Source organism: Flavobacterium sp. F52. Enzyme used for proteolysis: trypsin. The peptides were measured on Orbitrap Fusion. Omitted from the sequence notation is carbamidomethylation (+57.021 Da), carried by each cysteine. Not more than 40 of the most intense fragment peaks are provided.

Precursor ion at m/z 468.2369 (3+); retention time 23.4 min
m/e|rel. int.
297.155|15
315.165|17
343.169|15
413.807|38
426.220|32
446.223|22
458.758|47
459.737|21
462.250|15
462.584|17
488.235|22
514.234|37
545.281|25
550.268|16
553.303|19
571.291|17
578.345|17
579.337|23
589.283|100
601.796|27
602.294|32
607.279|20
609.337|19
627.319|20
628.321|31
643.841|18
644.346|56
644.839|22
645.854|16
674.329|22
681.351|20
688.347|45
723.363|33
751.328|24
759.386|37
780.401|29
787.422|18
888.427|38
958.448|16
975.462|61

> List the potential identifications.
TVNLSEAVYNHR
Est. probability: 99%
Close rivals: none close

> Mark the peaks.
297.155 b(3)-H2O | 315.165 b(3) | 426.220 y(3) | 488.235 y(8)²⁺ | 589.283 y(4) | 601.796 y(10)²⁺ | 602.294 y(10)²⁺ M+1 | 688.347 y(5) | 759.386 y(6) | 888.427 y(7) | 975.462 y(8)

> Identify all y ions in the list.
y3, y4, y5, y6, y7, y8 and y10.

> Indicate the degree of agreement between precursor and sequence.
A theoretical m/z of 468.2406 puts the error at -8.0 ppm.